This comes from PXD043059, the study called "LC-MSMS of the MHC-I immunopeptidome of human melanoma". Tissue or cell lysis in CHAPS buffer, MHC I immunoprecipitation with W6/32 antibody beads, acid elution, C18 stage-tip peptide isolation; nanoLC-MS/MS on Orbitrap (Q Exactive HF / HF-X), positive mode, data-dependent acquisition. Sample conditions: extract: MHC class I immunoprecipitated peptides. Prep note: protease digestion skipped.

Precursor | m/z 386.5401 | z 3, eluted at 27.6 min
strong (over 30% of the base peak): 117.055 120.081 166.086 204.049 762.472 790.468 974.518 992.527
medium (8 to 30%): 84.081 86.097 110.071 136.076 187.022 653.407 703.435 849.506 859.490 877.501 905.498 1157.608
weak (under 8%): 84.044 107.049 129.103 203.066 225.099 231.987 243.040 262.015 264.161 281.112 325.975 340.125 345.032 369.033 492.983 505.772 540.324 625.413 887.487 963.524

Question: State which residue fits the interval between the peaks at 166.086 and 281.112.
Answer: It works out to 115.026, which fits aspartate (D) (residue mass 115.027).

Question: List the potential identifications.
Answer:
1. SPRKAIHSDF (confidence 0.99)

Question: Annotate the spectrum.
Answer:
- 84.081: imm(K-NH3)
- 86.097: imm(L/I)
- 110.071: imm(H)
- 120.081: imm(F)
- 166.086: y1
- 203.066: internal SD
- 225.099: internal HS
- 281.112: y2
- 340.125: internal HSD
- 540.324: b5
- 625.413: a6
- 653.407: b6
- 703.435: internal PRKAIH
- 762.472: a7
- 790.468: b7
- 849.506: a8
- 859.490: b8-H2O
- 877.501: b8
- 974.518: b9-H2O
- 992.527: b9
- 1157.608: p

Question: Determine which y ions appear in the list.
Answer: y1 and y2.

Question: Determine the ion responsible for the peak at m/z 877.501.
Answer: m/z 877.501: b8, the first 8 residues (SPRKAIHS), charge 1+.

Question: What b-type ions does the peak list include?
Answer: b5, b6, b7, b8 and b9.